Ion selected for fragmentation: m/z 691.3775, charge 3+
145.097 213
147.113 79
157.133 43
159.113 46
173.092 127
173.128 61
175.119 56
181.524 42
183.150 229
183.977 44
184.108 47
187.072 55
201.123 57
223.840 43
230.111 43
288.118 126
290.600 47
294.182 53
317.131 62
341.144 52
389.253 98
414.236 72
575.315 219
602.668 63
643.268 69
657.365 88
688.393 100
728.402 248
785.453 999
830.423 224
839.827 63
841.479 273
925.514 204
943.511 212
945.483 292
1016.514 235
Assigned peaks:
- y1+ +R, 175.119
- y3+ +TI, 389.253
- y5+ +AD, 575.315
- y6+ +I, 688.393
- y7+ +P, 785.453
- y8+ +C[+57.0215], 945.483
- y9+ +A, 1016.514
- b4+, 414.236
- b8+, 830.423
- b9+ +L, 943.511
- a2+, 157.133
- int. AT-CO, 145.097
- int. AT, 173.092
- int. SI-CO, 173.128
- int. AD, 187.072
- int. SI, 201.123
- int. ADT, 288.118
Putative peptide: LATQSITDLLAC[+57.0215]PIADTIR (fairly confident)
PTMs: carbamidomethylation on C12 | Formula: C89H154N24O30S | Theoretical neutral mass: 2071.0983 Da | Mass error: +5.9 ppm | Cleavages seen: 10 of 18 | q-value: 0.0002 | Organism: Helicobacter pylori | Precursor neutral mass: 2071.111 Da | Stretches of unproven order: L1-Q4, S5-D8, A15-D16, T17-I18

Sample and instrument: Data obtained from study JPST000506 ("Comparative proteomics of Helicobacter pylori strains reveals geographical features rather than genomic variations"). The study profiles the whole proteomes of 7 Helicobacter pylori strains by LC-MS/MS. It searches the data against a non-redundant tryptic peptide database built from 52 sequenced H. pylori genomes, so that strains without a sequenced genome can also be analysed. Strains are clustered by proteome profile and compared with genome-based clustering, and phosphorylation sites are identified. enzyme=trypsin.